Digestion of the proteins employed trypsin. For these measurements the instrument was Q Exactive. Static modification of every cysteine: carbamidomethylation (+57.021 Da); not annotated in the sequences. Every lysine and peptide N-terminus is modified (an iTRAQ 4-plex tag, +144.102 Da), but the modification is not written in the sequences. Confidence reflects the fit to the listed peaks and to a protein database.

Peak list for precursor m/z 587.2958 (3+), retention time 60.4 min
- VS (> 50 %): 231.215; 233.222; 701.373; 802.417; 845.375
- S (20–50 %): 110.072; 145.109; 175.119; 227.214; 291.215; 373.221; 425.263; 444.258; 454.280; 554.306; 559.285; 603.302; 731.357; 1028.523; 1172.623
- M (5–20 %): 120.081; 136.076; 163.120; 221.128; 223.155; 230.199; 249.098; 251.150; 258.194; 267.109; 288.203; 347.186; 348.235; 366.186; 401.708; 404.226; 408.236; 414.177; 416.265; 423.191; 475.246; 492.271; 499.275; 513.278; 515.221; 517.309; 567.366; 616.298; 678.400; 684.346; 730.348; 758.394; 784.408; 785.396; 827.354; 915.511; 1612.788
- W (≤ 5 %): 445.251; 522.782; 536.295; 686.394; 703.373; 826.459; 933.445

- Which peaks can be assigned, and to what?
  110.072 (Imm-H), 120.081 (Imm-F), 145.109 (cleaved tag), 175.119 (y1+), 223.155 (int HI-CO), 230.199 (a1+), 249.098 (int EH-H2O), 251.150 (int HI), 258.194 (b1+), 267.109 (int EH), 288.203 (y2+), 373.221 (b2+), 408.236 (y3-NH3+), 414.177 (int FEH), 416.265 (a3+), 425.263 (y3+), 444.258 (b3+), 515.221 (int TFEH), 536.295 (y4-H2O+), 554.306 (y4+), 559.285 (b4+), 684.346 (y5-NH3+), 701.373 (y5+), 730.348 (b6+), 784.408 (y6-H2O+), 785.396 (y6-NH3+), 802.417 (y6+), 845.375 (b7+), 915.511 (y7+)

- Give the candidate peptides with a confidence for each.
  LDAN(deam)GNDLTFEHIR
Conf.: very high, 99%

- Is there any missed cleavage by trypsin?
  Missed cleavages: none.

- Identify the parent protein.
  IgA-specific serine endopeptidase autotransporter (iga, P09790), residues 508 to 521; it is shared, with other genes numbering 2.

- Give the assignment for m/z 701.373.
  m/z 701.373 corresponds to y5+, i.e. the last 5 residues (FEHIR), charge 1+.